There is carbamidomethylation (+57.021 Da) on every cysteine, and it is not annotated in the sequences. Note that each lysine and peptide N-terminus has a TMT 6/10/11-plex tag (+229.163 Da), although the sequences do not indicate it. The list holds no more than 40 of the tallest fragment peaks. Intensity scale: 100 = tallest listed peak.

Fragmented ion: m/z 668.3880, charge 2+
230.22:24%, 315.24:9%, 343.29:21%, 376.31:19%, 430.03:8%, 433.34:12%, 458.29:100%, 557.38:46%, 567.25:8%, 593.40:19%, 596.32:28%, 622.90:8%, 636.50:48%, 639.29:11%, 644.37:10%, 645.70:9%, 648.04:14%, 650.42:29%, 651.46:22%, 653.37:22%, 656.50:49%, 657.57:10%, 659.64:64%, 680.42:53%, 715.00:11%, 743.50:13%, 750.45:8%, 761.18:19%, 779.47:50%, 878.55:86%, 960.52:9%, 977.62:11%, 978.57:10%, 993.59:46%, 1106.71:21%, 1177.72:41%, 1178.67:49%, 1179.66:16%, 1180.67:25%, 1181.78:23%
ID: LDVVSCGK
Certainty: 0.99
Calculated monoisotopic mass: 1334.7634 Da; Precursor mass error: -1.4 ppm; Backbone bonds with an ion: 7 of 7; Protein: ATP-dependent RNA helicase DHX8 (DHX8, Q14562); Location: 1091-1098; Organism: Homo sapiens
Fragment ions: b2 = 458.29, y6 = 878.55, precursor-18^2 = 659.64, y4 = 680.42, y5 = 779.47, b4 = 656.50, b3 = 557.38, y7 = 993.59, b1 = 343.29, y1 = 376.31, y3 = 593.40, b5 = 743.50, y2 = 433.34, b4 isotope = 657.57, a1 = 315.24, b7 = 960.52

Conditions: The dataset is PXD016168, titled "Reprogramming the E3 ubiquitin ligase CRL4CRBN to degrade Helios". Organism(s): Homo sapiens. The sample: run type: fraction series; strain: Jurkat; material: cells; health: T-cell acute lymphoblastic leukemia cell line; time: 4 hours; tmt channels: vehicle (DMSO) x3, ALV1 1 µM, ALV2 1 µM; fraction: 9. Digestion protease: trypsin. Tandem mass spectra were obtained on Orbitrap Fusion Lumos by means of CID fragmentation. Fragment tolerance: 0.5 m/z.